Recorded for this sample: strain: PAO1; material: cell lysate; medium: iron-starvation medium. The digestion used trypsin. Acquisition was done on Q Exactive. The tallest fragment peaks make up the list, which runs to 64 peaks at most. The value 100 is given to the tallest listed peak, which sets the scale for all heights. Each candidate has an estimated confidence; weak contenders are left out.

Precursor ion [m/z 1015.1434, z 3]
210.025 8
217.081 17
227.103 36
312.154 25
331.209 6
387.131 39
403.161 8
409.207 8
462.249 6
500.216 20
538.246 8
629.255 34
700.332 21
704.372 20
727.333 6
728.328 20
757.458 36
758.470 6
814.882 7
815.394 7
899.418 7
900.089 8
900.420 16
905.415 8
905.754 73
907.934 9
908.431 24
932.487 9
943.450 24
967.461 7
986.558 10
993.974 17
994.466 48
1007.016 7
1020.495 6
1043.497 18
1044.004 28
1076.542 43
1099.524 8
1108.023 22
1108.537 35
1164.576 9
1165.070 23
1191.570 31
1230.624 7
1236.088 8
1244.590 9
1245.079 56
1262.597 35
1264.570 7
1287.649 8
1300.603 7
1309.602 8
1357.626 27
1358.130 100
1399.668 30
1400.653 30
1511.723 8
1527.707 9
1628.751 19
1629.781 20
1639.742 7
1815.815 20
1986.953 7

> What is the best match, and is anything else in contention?
- ESLPEC(+57.02)LEVTAWTQHADGSLDEIMGVR (99%)

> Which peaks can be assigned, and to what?
  217.081 b2
  312.154 b3-H2O
  331.209 y3
  387.131 int. PEC(+57.02)
  409.207 b4-H2O
  462.249 y4
  500.216 int. LPEC(+57.02)
  538.246 b5-H2O
  629.255 int. PEC(+57.02)LE
  700.332 y13++
  704.372 y6
  728.328 int. PEC(+57.02)LEV
  814.882 y15++
  899.418 y16-NH3++
  907.934 y16++
  932.487 y8
  943.450 y17++
  993.974 y18++
  1043.497 y19++
  1044.004 y19++ iso1
  1076.542 y10
  1099.524 y20-NH3++
  1108.023 y20++
  1164.576 y21++
  1165.070 y21++ iso1
  1191.570 y11
  1236.088 y22-NH3++
  1244.590 y22++
  1262.597 y12
  1300.603 y23-NH3++
  1357.626 y24++
  1399.668 y13
  1527.707 y14
  1628.751 y15
  1986.953 y18

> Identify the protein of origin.
Anthranilate synthase component 2 (trpG, P20576), residues 135 to 161.

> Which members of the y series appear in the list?
y3, y4, y6, y8, y10, y11, y12, y13, y14, y15, y16, y17, y18, y19, y20, y21, y22 and y24.

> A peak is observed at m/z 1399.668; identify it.
The ion y13 accounts for m/z 1399.668: the last 13 residues (HADGSLDEIMGVR), charge 1+.

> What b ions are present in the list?
b2.